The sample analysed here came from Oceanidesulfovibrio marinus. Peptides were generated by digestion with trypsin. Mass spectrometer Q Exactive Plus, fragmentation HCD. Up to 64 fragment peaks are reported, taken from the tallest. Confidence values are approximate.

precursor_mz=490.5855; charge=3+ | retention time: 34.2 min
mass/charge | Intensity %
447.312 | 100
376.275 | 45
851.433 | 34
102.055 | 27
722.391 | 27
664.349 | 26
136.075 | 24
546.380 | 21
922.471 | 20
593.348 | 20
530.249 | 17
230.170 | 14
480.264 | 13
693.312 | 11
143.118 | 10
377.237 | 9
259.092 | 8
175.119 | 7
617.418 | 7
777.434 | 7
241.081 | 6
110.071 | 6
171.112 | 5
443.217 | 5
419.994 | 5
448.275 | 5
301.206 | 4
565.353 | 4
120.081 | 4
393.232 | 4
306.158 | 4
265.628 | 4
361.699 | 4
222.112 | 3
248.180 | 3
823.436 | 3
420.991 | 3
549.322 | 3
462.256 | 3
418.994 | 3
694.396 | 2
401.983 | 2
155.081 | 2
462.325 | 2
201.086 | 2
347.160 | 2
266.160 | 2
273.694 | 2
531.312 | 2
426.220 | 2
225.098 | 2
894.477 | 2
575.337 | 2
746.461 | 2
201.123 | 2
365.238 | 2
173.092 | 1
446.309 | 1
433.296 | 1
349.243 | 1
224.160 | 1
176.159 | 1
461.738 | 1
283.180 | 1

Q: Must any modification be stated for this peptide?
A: Yes. Present: a TMT 6/10/11-plex tag on the N-terminus.

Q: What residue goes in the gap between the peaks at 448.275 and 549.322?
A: The gap comes to 101.047. The residue that fits is threonine (T), residue mass 101.048.

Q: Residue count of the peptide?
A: 10 amino acid residues.

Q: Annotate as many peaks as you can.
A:
- 175.119: y1 +R
- 306.158: y2 +M
- 443.217: y3 +H
- 222.112: y3^2
- 530.249: y4 +S
- 265.628: y4^2
- 693.312: y5 +Y
- 347.160: y5^2
- 301.206: b1 +[TMT6plex]-A
- 448.275: b2 +F
- 549.322: b3 +T
- 664.349: b4 +D
- 777.434: b5 +L
- 531.312: b3-H2O
- 110.071: Imm-H
- 120.081: Imm-F
- 136.075: Imm-Y
- 230.170: tag ion

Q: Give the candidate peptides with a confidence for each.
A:
#1 [TMT6plex]-AFTDLYSHMR 0.99
Probably co-isolated: [TMT6plex]-YSIEEAVAK[TMT6plex] (3+), giving y1 376.275, y2 447.312, b2 480.264, y3 546.380, b3 593.348, y4 617.418, b4 722.391, y5 746.461, b5 851.433, b6 922.471